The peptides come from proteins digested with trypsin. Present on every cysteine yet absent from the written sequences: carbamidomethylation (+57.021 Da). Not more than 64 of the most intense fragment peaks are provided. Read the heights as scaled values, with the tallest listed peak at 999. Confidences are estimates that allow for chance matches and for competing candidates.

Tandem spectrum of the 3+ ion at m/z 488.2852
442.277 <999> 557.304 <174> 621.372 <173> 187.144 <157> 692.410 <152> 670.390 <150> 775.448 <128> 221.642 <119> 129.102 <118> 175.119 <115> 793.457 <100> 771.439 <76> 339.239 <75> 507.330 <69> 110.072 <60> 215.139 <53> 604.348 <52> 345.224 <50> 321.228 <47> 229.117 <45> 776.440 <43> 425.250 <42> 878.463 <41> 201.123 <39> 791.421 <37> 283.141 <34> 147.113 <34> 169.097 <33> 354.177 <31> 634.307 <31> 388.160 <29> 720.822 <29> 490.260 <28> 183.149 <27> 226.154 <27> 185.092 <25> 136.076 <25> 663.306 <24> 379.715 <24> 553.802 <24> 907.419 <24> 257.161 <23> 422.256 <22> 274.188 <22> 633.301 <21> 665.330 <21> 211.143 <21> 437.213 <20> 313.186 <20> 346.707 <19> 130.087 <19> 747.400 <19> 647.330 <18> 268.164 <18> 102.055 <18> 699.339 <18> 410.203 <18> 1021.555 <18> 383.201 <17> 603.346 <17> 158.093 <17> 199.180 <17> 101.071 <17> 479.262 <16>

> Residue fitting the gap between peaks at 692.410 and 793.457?
That is a gap of 101.047, so it matches threonine (T) (residue mass 101.048).

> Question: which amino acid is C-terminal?
Arginine, R.

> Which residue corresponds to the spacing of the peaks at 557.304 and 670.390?
The gap amounts to 113.086; the matching residue is leucine or isoleucine (L/I) at residue mass 113.084.

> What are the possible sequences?
#1 KPLPANATLDPAVR (confidence 99%)

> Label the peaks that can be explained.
{"y1-NH3": 158.09, "int(PA)": 169.10, "y1": 175.12, "int(PL-CO)": 183.15, "int(TL-CO)": 187.14, "int(LD-CO)": 201.12, "int(PL)": 211.14, "int(TL)": 215.14, "y4²⁺": 221.64, "b2": 226.15, "int(LD)": 229.12, "y2-NH3": 257.16, "int(PAV)": 268.16, "y2": 274.19, "int(PAN)": 283.14, "b3-H2O": 321.23, "b3": 339.24, "y3": 345.22, "b7²⁺": 346.71, "int(PANA)": 354.18, "y4-NH3": 425.25, "y4": 442.28, "b5": 507.33, "y11-H2O²⁺": 553.80, "y5": 557.30, "b6-NH3": 604.35, "b6": 621.37, "y6": 670.39, "b7": 692.41, "y7": 771.44, "b8-H2O": 775.45, "b8": 793.46}

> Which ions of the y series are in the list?
y1, y2, y3, y4, y5, y6 and y7.

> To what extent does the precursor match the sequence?
The deviation from the calculated m/z of 488.2841 is +2.3 ppm.